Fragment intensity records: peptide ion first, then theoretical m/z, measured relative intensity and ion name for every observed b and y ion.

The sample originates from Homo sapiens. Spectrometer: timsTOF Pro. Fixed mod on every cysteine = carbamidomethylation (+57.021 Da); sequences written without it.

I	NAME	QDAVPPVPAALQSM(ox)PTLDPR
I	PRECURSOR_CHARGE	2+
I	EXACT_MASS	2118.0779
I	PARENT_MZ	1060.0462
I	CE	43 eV
mz;I(rel);Annotation
272.1717;355;y2
315.1299;770;b3
387.1987;270;y3
414.1983;1000;b4
500.2827;480;y4
511.2511;506;b5
698.3832;237;y6
707.3723;368;b7
932.4506;395;y8
1060.5092;513;y9
1187.6418;290;b12

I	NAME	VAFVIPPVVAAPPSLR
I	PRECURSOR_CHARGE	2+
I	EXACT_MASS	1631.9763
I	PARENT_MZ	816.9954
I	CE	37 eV
mz;I(rel);Annotation
318.1812;932;b3
417.2496;1000;b4
530.3337;408;b5
569.3406;314;y5
627.3865;120;b6
640.3777;233;y6
711.4148;288;y7
810.4832;152;y8
909.5516;191;y9
922.5760;136;b9
1006.6044;294;y10
1103.6571;359;y11
1216.7412;269;y12
1315.8097;136;y13

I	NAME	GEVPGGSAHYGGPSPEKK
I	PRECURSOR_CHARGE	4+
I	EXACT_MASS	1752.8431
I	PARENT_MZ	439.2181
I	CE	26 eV
mz;I(rel);Annotation
343.1976;483;y6^2
440.2140;546;b5
501.3031;264;y4
588.3351;644;y5
685.3879;362;y6
686.3362;1000;y14^2
742.4094;264;y7
799.4308;109;y8

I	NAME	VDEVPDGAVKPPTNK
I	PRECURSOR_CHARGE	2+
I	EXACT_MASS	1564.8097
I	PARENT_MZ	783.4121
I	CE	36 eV
mz;I(rel);Annotation
344.1452;1000;b3
443.2137;418;b4
556.3090;327;y5
684.4039;405;y6
783.3519;601;b8
854.5094;320;y8
1026.5579;477;y10
1123.6106;386;y11

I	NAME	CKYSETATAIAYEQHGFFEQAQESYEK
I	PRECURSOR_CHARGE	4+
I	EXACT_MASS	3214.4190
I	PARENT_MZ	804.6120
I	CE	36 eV
mz;I(rel);Annotation
289.1329;889;b2
385.1629;615;b6^2
427.6982;696;y7^2
439.2187;281;y3
471.2053;1000;b8^2
526.2507;711;y4
556.2487;771;y9^2
563.2659;837;b10^2
655.2933;67;y5
668.2708;481;b5
769.3185;400;b6
783.3519;422;y6
800.3574;726;y13^2
840.3557;259;b7
854.3890;289;y7
877.3961;67;b15^2
941.4033;333;b8
979.4411;674;b17^2
982.4476;430;y8
1010.4396;837;y16^2
1012.4404;467;b9
1045.9581;541;y17^2
1052.9753;519;b18^2
1102.5002;378;y18^2
1111.4902;141;y9
1125.5245;874;b10
1138.0188;355;y19^2
1181.5259;659;b20^2

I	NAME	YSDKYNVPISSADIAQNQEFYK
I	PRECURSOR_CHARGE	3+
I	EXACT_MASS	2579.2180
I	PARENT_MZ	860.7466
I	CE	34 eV
mz;I(rel);Annotation
310.1761;570;y2
457.2445;615;y3
478.7273;525;y7^2
484.2296;268;b8^2
494.2245;50;b4
514.2458;480;y8^2
540.7717;229;b9^2
570.7878;257;y9^2
586.2872;609;y4
627.8037;732;b11^2
628.3013;620;y10^2
657.2878;380;b5
663.3223;693;b12^2
707.3359;503;y12^2
714.3457;408;y5
720.8357;402;b13^2
771.3308;357;b6
777.3777;564;b14^2
812.8963;615;b15^2
828.3887;262;y6
855.9203;883;y15^2
870.3992;693;b7
876.9256;475;b16^2
905.4545;324;y16^2
956.4472;1000;y7
997.9763;536;b18^2
1027.4844;995;y8
1080.5360;207;b9
1136.0319;413;b20^2
1140.5684;374;y9
1167.5681;123;b10
1254.6001;140;b11
1255.5953;257;y10
1326.6324;56;y11
1413.6644;296;y12
1440.6642;279;b13
1500.6965;425;y13
1553.7482;212;b14

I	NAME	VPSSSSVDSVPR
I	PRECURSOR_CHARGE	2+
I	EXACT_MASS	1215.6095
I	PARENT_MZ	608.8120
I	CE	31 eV
mz;I(rel);Annotation
272.1717;795;y2
284.1605;839;b3
371.1925;387;b4
458.2722;1000;y4
545.2566;423;b6
573.2991;168;y5
672.3675;635;y6
759.3519;168;b8
759.3995;66;y7
846.3840;474;b9
846.4316;635;y8
933.4636;321;y9
1020.4956;460;y10
1117.5483;467;y11